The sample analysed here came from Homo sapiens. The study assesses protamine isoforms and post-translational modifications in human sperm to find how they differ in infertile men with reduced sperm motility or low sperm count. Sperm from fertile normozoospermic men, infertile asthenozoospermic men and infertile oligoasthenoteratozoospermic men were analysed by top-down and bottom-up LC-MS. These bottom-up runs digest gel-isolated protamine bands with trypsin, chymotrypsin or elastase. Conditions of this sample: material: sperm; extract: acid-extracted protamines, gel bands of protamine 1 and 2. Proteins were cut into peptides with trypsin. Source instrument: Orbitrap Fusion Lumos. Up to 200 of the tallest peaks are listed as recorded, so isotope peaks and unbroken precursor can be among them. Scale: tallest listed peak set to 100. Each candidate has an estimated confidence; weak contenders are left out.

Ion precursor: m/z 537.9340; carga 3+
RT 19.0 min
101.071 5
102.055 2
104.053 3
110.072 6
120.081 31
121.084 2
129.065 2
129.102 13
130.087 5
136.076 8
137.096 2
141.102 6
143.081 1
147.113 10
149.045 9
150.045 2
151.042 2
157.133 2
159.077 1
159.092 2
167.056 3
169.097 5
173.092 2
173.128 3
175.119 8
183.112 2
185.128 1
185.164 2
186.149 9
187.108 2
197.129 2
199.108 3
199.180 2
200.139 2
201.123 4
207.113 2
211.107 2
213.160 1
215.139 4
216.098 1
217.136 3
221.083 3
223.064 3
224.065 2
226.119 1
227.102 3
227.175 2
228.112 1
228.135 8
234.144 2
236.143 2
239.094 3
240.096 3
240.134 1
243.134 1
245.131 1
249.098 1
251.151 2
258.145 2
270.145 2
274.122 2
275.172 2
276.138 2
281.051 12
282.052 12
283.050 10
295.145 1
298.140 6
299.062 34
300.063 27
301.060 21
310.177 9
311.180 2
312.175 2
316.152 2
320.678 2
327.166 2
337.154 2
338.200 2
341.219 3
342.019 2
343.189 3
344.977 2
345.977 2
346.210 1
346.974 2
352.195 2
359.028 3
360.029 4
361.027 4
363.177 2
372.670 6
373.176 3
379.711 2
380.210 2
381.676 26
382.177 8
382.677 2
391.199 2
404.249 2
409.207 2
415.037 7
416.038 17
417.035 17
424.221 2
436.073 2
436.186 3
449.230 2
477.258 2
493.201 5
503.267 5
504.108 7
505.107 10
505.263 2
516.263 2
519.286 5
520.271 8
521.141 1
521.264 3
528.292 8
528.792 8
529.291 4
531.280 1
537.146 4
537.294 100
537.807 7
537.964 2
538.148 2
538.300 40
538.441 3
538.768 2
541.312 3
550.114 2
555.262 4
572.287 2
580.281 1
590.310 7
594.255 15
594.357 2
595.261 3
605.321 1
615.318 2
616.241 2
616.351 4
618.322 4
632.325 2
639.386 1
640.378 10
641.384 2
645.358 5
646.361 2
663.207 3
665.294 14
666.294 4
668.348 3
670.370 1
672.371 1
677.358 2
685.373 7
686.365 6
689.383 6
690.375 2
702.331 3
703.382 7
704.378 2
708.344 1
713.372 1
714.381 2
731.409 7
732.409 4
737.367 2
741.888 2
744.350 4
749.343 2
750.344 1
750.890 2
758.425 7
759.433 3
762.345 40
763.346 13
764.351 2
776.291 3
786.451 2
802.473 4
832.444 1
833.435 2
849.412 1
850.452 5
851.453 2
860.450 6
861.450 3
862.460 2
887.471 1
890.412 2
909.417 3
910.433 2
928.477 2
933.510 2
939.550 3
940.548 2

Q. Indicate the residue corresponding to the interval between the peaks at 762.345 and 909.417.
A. Gap 147.072: phenylalanine (F), residue mass 147.068.

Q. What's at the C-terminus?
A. K (lysine).

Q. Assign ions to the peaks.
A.
  147.113 y1
  436.186 y3
  594.255 y5
  665.294 y6
  762.345 y7
  381.676 y7++
  909.417 y8
  276.138 b2
  503.267 b4
  616.351 b5
  703.382 b6
  352.195 b6++
  850.452 b7
  129.102 y1-H2O
  130.087 y1-NH3
  258.145 y2-H2O
  372.670 y7-H2O++
  243.134 b4-H2O++
  639.386 b6-CH4SO
  685.373 b6-H2O
  343.189 b6-H2O++
  786.451 b7-CH4SO
  832.444 b7-H2O
  270.145 PAT internal
  327.166 PATG internal
  341.219 LNI internal
  616.241 PATGC[Carbamidomethyl]Q[Deamidated] internal
  104.053 immonium M
  120.081 immonium F
  121.084 immonium F 13C
  373.176 y7-H2O++ 13C
  382.177 y7++ 13C
  382.677 y7++ 13C2
  595.261 y5 13C
  666.294 y6 13C
  763.346 y7 13C
  764.351 y7 13C2
  851.453 b7 13C

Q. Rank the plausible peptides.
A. M[Oxidation]KLNISFPATGC[Carbamidomethyl]Q[Deamidated]K
Posterior probability: 98%

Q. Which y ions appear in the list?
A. y1, y3, y5, y6, y7 and y8.

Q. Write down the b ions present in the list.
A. b2, b4, b5, b6 and b7.

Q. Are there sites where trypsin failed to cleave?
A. 1 found, after K2.